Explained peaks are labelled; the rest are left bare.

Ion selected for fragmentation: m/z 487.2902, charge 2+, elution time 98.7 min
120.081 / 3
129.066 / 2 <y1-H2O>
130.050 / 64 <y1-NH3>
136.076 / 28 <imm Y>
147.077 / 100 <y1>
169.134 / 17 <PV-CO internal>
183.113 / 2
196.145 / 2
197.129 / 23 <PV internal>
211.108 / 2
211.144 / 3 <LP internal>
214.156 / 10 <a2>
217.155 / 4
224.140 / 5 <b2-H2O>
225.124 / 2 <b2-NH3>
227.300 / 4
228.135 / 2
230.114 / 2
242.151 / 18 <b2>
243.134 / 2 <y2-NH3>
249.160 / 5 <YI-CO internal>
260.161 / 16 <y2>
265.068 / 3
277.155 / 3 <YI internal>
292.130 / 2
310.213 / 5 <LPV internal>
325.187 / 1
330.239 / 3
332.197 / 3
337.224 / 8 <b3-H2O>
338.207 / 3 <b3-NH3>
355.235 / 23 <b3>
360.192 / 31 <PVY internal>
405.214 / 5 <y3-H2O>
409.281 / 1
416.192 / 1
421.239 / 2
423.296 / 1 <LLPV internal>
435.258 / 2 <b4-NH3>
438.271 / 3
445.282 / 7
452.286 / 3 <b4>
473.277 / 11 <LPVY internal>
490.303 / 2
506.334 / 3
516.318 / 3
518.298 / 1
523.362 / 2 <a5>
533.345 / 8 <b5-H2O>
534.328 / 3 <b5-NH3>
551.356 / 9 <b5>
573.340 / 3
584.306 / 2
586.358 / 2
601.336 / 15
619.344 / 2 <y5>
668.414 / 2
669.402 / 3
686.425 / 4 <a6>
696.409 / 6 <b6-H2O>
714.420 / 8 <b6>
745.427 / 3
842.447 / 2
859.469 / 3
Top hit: QLLPVYIQ - 99%
PTMs: none
Theoretical neutral mass: 972.5644 Da
Intensity explained: 83%
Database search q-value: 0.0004
Order not shown by the fragments: Q1-L2

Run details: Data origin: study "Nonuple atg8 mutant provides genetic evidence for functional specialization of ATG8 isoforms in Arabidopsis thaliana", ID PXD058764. The sample material stems from Arabidopsis thaliana. Sample details: strain: Col-0; material: seedlings, 7-day-old; extract: streptavidin pull-down of biotinylated proteins, on-bead trypsin digest. Digestion was done with trypsin. For these measurements the instrument was Orbitrap Exploris 480 and fragmentation was done by HCD.